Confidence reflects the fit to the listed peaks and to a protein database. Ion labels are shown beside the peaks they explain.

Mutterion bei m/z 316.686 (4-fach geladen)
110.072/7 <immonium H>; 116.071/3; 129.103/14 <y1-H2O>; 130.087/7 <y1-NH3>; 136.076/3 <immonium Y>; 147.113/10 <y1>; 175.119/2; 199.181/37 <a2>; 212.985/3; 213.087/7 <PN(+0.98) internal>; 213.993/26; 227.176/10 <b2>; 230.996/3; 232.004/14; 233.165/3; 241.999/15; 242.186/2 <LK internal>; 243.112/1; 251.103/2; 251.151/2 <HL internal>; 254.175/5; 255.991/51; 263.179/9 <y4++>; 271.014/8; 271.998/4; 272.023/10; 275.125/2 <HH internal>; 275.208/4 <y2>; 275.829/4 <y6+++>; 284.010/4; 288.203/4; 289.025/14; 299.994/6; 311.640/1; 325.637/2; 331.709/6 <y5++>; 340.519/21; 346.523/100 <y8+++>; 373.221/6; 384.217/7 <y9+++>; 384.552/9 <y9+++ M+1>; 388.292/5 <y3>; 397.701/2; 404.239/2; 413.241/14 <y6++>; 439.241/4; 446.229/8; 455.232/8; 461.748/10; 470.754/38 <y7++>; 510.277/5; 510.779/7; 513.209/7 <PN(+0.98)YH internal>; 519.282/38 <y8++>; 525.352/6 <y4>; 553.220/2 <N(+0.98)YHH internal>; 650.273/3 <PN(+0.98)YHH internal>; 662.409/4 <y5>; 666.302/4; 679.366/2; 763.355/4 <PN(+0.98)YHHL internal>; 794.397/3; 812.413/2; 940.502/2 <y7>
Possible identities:
1) ILPN(+0.98)YHHLKK	99%
Elemental formula: C60H94N16O14
Explained intensity: 58%
Protein match: Dynactin subunit 6 (DCTN6, O00399)
Precursor neutral mass: 1262.715 Da

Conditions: The sample material stems from Homo sapiens. The digesting enzyme was trypsin. The spectra were recorded with HCD fragmentation.